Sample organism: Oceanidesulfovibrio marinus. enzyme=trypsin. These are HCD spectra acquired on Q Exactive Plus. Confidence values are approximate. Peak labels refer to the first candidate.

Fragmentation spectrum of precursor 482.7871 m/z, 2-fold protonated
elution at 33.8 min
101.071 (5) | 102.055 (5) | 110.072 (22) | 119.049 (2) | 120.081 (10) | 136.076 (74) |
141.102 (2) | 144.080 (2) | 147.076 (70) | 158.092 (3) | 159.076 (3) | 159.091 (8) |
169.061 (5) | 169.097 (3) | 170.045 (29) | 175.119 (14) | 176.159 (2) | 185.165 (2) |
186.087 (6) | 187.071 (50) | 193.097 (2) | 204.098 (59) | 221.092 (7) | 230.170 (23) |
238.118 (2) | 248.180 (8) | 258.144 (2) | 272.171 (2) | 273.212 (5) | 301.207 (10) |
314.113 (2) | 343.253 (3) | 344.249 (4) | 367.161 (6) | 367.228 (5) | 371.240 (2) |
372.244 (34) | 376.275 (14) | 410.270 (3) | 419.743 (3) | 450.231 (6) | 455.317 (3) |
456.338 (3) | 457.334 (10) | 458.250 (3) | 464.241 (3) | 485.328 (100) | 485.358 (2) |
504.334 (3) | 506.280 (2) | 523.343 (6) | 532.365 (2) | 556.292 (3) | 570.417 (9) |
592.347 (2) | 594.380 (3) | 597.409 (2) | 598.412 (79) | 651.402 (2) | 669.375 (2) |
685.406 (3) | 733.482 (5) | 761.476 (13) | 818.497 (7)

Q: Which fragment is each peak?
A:
147.08 y1 +Q
204.10 y2 +G
367.16 y3 +Y
301.21 b1 +(tmt)-A
372.24 b2 +A
485.33 b3 +L
598.41 b4 +I
761.48 b5 +Y
818.50 b6 +G
186.09 y2-H2O
187.07 y2-NH3
273.21 a1
344.25 a2
457.33 a3
570.42 a4
733.48 a5
193.10 YG-CO internal
221.09 YG internal
101.07 Imm-Q
136.08 Imm-Y
230.17 cleaved tag

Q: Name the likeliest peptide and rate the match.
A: (tmt)-AALIYGQ (confident, 98%)

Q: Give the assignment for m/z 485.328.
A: That peak, m/z 485.328, is b3: the first 3 residues (AAL), charge 1+.

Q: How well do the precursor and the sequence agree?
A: Calc. m/z 482.7869, error +0.4 ppm.

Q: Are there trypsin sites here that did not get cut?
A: No, none.

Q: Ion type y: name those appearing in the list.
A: y1, y2 and y3.